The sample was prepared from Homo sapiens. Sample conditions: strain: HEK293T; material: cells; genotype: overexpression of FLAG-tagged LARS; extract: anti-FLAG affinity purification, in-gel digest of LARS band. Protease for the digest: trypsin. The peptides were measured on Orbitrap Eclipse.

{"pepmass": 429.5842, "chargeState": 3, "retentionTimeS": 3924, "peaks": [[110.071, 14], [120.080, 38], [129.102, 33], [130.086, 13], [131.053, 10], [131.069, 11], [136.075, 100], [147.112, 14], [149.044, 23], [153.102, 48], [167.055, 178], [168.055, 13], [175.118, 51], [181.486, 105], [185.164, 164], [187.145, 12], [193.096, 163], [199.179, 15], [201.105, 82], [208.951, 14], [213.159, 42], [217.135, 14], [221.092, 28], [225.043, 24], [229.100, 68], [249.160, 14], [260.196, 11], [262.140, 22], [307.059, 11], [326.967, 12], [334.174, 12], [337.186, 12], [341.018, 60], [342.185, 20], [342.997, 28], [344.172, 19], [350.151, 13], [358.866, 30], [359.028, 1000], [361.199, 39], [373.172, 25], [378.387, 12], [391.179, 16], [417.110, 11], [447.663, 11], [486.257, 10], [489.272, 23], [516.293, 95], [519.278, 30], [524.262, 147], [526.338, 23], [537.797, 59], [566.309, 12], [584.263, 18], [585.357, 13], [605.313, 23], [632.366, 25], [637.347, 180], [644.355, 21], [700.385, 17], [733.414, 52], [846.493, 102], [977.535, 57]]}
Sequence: VLPMLTIKEDK
Confidence in the match: 99%
Calculated monoisotopic mass: 1285.7316 Da
Mass error: -0.6 ppm
Cleavages seen: 9 of 10
From protein: Leucine--tRNA ligase, cytoplasmic (LARS1, Q9P2J5)
Organism: Homo sapiens
Neutral mass: 1285.731 Da
Order not shown by the fragments: V1-L2
Assignments:
185.164,a2
846.493,y7
537.797,y9(2+)
977.535,y8
733.414,y6
213.159,b2
129.102,y1-18
519.278,y4
358.866,y9(3+)
632.366,y5
373.172,y3-18
489.272,y8(2+)
262.140,y2
391.179,y3
147.112,y1
130.086,y1-17